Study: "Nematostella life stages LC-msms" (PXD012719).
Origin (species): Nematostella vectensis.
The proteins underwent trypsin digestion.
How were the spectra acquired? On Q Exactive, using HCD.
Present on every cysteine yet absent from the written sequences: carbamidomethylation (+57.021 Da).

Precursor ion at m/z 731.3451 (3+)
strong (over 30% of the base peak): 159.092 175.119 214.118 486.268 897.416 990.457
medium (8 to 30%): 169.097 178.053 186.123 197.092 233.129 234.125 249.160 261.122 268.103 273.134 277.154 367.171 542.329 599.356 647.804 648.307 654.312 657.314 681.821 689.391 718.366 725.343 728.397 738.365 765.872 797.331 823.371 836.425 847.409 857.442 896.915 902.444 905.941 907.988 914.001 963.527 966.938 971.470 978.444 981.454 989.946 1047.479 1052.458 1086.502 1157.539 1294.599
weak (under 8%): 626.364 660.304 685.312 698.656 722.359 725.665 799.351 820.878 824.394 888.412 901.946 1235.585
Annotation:
* 159.092 = imm W
* 175.119 = y1
* 186.123 = a2
* 197.092 = b2-NH3
* 214.118 = b2
* 486.268 = y4
* 599.356 = y5
* 647.804 = y11(2+)
* 648.307 = y11(2+) isotope
* 660.304 = y16(3+)
* 725.343 = prec-H2O(3+)
* 725.665 = prec-NH3(3+)
* 728.397 = y6
* 765.872 = y13(2+)
* 797.331 = b13(2+)
* 799.351 = b6
* 823.371 = y14(2+)
* 857.442 = y7
* 888.412 = y15-NH3(2+)
* 896.915 = y15(2+)
* 897.416 = y15(2+) isotope
* 971.470 = y8
* 981.454 = y16-NH3(2+)
* 989.946 = y16(2+)
* 1086.502 = y9
* 1157.539 = y10
* 1294.599 = y11
Peptide: VNWFDHVHADNEEIPVDR
Estimated probability: 0.99
Elemental formula: C97H138N28O31
Calculated monoisotopic mass: 2191.0083 Da
Share of listed intensity explained: 57%
Cleavages seen: 14 of 17
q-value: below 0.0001
Organism: Nematostella vectensis
Precursor neutral mass: 2191.013 Da
Order not fixed by the main ion series: V1-N2, P15-D17